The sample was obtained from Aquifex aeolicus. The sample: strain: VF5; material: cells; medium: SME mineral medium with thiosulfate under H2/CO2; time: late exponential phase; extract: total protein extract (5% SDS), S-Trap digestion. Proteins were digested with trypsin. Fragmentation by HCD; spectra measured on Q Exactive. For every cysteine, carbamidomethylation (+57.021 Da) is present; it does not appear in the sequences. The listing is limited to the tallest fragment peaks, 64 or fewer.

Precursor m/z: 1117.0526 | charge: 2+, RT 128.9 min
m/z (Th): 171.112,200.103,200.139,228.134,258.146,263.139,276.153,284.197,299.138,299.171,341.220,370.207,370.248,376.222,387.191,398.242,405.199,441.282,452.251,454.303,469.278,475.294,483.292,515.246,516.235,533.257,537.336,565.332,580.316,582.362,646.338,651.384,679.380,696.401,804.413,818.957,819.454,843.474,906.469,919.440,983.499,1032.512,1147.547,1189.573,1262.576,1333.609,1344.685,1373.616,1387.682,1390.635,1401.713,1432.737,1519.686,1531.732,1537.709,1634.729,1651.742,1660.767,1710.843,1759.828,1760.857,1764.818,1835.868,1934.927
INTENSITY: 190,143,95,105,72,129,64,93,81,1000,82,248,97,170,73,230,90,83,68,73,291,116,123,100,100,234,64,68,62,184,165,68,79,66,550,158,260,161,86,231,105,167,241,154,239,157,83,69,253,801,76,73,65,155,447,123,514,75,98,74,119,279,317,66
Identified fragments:
  171.112 b2
  200.103 internal AQ
  200.139 internal QV-CO
  228.134 internal QV
  258.146 y2-H2O
  276.153 y2
  284.197 internal VAL
  299.171 b3
  370.207 internal AQVA
  370.248 a4
  387.191 y3-H2O
  398.242 b4
  405.199 y3
  441.282 a5
  452.251 b5-NH3
  469.278 b5
  515.246 y4-H2O
  516.235 y4-NH3
  533.257 y4
  565.332 b6-NH3
  582.362 b6
  646.338 y5
  679.380 b7-NH3
  696.401 b7
  804.413 y7
  843.474 b8
  919.440 y8
  1032.512 y9
  1147.547 y10
  1262.576 y11
  1333.609 y12
  1373.616 y13-NH3
  1390.635 y13
  1519.686 y14-H2O
  1537.709 y14
  1634.729 y15-NH3
  1651.742 y15
  1764.818 y16
  1835.868 y17
  1934.927 y18
Ranking:
* VAQVALNFGADDLDGTIQEEK | secure
Precursor error: -0.2 ppm; Explained intensity: 75%; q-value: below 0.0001; Protein: Aminodeoxyfutalosine synthase (mqnE, O66888); Residues the ladder does not order: V1-A2, G15-T16, E20-K21